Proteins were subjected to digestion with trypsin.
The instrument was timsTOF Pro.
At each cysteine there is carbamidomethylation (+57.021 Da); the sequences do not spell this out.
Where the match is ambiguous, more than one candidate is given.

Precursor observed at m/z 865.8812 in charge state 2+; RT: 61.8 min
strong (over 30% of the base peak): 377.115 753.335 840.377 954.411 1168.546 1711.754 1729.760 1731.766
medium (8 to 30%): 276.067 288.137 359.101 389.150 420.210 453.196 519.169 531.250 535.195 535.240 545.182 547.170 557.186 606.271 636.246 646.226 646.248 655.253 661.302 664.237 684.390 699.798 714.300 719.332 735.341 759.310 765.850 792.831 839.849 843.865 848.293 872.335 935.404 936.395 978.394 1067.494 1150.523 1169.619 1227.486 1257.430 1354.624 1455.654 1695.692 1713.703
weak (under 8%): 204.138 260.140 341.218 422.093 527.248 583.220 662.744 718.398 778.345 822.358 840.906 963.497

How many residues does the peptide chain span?
Length: 15 residues.

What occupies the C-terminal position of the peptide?
Lysine [K].

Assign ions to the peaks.
y4	420.21
y5	535.24
y6	606.27
y7	753.34
y8	840.38
y9	954.41
y10	1067.49
y11	1168.55
y12	1354.62
y13	1455.65
b2	276.07
b3	377.12
b5	664.24
b8	978.39
y7-H2O	735.34
y8-H2O	822.36
y9-H2O	936.40
y11-H2O	1150.52
y13-H2O^2	719.33
b3-H2O	359.10
b4-H2O	545.18
b5-H2O	646.23
b6-H2O	759.31
a5	636.25

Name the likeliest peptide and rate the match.
  CDTWTINSFADGESK (90%)

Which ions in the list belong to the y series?
y4, y5, y6, y7, y8, y9, y10, y11, y12 and y13.

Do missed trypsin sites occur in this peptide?
No missed cleavages.

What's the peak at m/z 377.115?
m/z: 377.115 | Ion: b3 | Description: the first 3 residues (CDT), charge 1+